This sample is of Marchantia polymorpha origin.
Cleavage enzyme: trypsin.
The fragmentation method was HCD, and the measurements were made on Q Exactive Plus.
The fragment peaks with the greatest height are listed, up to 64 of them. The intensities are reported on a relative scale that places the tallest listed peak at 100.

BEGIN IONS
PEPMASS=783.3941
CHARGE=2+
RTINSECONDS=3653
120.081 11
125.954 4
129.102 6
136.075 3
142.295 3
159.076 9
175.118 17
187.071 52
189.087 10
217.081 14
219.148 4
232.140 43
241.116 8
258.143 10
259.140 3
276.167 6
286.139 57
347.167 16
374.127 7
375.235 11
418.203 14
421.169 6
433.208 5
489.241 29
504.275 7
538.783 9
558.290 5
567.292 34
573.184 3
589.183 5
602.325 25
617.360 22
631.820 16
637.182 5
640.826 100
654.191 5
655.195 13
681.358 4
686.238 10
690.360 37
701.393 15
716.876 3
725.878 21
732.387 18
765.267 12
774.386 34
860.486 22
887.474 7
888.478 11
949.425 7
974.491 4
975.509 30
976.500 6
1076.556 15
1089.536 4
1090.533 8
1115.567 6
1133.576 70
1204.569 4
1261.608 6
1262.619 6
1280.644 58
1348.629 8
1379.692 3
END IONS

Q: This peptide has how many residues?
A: A total of 14 residues.

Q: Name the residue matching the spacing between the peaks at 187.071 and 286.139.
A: It works out to 99.068, which fits valine (V) (residue mass 99.068).

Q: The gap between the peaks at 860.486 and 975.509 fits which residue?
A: The residue mass of aspartate (D) is 115.027, which matches the gap of 115.023.

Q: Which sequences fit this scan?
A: DAVFGTDKDIEVTR
Confidence: 99%

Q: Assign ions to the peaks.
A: 640.826 y11++, 1133.576 y10, 1280.644 y11, 286.139 b3, 187.071 b2, 690.360 y12++, 567.292 y10++, 774.386 prec-H2O++, 975.509 y8, 860.486 y7, 617.360 y5, 725.878 y13++, 732.387 y6, 175.118 y1, 631.820 y11-H2O++, 1076.556 y9, 217.081 internal-TD, 120.081 immonium F, 375.235 y3, 258.143 a3, 189.087 internal-TD-CO, 159.076 a2, 538.783 y9++, 504.275 y4, 949.425 b9, 421.169 internal-FGTD, 276.167 y2, 1115.567 y10-H2O, 558.290 y10-H2O++, 433.208 b4, 681.358 y12-H2O++, 259.140 y2-NH3, 716.876 y13-H2O++

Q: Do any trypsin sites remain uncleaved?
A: The sequence shows 1: after K8.

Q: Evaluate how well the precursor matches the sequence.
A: The m/z calculates to 783.3939, so the error is +0.2 ppm.

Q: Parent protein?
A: Uncharacterized protein (Mp_4g23570, A0AAF6BD09), residues 210 to 223 (shared; other genes: 1).